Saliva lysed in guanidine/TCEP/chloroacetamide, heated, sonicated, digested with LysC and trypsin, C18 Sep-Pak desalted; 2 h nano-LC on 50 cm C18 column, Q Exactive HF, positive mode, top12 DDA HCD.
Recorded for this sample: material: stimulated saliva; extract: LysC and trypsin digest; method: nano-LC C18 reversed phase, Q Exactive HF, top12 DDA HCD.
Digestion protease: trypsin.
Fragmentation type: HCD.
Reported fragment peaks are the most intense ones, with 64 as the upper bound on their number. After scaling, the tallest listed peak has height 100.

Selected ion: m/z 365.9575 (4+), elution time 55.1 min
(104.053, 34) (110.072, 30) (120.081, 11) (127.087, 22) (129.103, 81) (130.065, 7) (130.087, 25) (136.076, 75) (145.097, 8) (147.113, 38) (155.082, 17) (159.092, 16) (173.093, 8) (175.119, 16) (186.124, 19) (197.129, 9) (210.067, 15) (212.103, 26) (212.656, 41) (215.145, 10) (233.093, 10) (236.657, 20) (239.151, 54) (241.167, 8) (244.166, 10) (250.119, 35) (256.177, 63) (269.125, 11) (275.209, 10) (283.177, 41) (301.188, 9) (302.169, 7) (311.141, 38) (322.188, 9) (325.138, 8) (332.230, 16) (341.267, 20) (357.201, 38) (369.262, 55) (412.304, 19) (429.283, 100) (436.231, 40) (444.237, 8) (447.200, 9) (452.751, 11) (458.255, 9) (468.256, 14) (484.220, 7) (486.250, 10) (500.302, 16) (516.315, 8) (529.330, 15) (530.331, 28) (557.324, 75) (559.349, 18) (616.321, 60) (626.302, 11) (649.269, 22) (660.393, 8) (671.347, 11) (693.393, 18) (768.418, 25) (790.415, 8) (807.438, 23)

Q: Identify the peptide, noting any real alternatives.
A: VRIMGPNYTPGKK, probability 0.99

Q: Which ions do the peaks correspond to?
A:
- immonium M, 104.05
- internal GP-CO, 127.09
- y1-H2O, 129.10
- y1-NH3, 130.09
- immonium Y, 136.08
- y1, 147.11
- internal GP, 155.08
- internal GK, 186.12
- internal PN, 212.10
- y4++, 215.15
- b2-NH3, 239.15
- b2, 256.18
- internal GPN, 269.13
- y2, 275.21
- internal PGK, 283.18
- y8+++, 302.17
- y3, 332.23
- a3, 341.27
- b3, 369.26
- y4, 429.28
- y8-NH3++, 444.24
- y8++, 452.75
- internal RIMG, 458.26
- b4, 500.30
- a5, 529.33
- y5, 530.33
- b5, 557.32
- y6, 693.39
- b7, 768.42
- y7-NH3, 790.42
- y7, 807.44

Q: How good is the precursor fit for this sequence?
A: Theory gives m/z 365.9565; the error is then +2.7 ppm.

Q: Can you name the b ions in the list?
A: b2, b3, b4, b5 and b7.

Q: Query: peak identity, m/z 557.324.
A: Ion: b5. m/z: 557.324. Corresponds to the first 5 residues (VRIMG), charge 1+.

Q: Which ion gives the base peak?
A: The annotation at m/z 429.283 is y4, which stands for the last 4 residues (PGKK), charge 1+.